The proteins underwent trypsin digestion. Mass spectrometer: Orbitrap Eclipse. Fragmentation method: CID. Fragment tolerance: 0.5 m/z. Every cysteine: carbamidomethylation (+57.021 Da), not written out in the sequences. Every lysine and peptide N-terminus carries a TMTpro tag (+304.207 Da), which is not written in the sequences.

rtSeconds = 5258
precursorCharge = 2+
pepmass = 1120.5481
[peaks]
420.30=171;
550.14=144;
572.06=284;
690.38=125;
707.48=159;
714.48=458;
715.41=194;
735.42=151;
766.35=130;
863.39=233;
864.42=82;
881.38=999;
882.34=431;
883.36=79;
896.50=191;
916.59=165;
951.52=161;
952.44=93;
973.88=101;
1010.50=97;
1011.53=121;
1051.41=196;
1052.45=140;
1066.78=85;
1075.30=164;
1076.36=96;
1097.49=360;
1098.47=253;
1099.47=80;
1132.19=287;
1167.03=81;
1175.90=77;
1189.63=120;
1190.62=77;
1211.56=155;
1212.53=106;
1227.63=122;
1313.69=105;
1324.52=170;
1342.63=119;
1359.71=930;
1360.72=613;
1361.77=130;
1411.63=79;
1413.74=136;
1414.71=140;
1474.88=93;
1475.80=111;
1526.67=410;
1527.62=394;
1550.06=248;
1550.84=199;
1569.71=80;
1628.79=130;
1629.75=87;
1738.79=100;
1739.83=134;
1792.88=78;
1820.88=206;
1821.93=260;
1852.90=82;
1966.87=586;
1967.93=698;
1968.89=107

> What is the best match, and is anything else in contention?
DCGEDGLCISDLVLDVR
How sure: 99%

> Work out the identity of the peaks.
y6 = 714.48 | y8 = 916.59 | y10 = 1189.63 | y12 = 1359.71 | y13 = 1474.88 | y16 = 1820.88 | b1 = 420.30 | b4 = 766.35 | b5 = 881.38 | b7 = 1051.41 | b8 = 1211.56 | b9 = 1324.52 | b10 = 1411.63 | b11 = 1526.67 | b13 = 1738.79 | b15 = 1966.87 | y9-18 = 1011.53 | y12-17 = 1342.63 | b5-18 = 863.39 | y6+i = 715.41 | b5-18+i = 864.42 | b5+i = 882.34 | b7+i = 1052.45 | y10+i = 1190.62 | b8+i = 1212.53 | y12+i = 1360.72 | b11+i = 1527.62 | b13+i = 1739.83 | y16+i = 1821.93 | b15+i = 1967.93

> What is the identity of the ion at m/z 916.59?
mz=916.59; ion=y8; description=the last 8 residues (SDLVLDVR), charge 1+

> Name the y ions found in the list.
y6, y8, y10, y12, y13 and y16.

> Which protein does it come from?
Integrin alpha-2 (ITGA2, P17301), residues 788 to 804.